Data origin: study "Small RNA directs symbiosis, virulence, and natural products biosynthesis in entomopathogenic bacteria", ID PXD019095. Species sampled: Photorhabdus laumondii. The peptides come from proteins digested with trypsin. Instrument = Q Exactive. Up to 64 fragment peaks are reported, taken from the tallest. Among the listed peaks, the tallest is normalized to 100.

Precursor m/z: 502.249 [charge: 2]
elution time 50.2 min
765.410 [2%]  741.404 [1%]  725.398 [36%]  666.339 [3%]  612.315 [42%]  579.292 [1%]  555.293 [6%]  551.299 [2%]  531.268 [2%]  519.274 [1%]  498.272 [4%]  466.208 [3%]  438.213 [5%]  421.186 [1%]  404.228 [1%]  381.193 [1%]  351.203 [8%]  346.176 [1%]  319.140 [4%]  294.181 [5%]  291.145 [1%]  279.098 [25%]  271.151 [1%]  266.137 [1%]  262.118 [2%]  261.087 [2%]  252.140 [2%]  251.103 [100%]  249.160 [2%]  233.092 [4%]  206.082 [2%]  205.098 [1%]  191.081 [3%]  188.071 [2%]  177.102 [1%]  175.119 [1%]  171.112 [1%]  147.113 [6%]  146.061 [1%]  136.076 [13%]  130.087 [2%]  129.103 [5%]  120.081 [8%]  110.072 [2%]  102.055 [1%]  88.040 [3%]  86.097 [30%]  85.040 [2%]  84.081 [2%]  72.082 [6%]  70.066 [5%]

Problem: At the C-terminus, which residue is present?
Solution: K = lysine.

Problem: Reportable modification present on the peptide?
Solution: No, nothing to report.

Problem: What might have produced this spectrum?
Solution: DYLGGFGFK
Confidence: 0.99

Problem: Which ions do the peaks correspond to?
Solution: 147.113 y1 | 294.181 y2 | 351.203 y3 | 498.272 y4 | 555.293 y5 | 612.315 y6 | 725.398 y7 | 279.098 b2 | 129.103 y1-H2O | 130.087 y1-NH3 | 261.087 b2-H2O | 88.040 a1 | 251.103 a2 | 171.112 int. LG | 177.102 int. GF-CO | 205.098 int. GF | 262.118 int. GGF | 319.140 int. GGFG | 84.081 immonium K-NH3 | 86.097 immonium L/I | 120.081 immonium F | 136.076 immonium Y

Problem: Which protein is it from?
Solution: Probable ATP-binding protein YheS (GPY51_12340, A0A6L9JPA9), residues 412 to 420.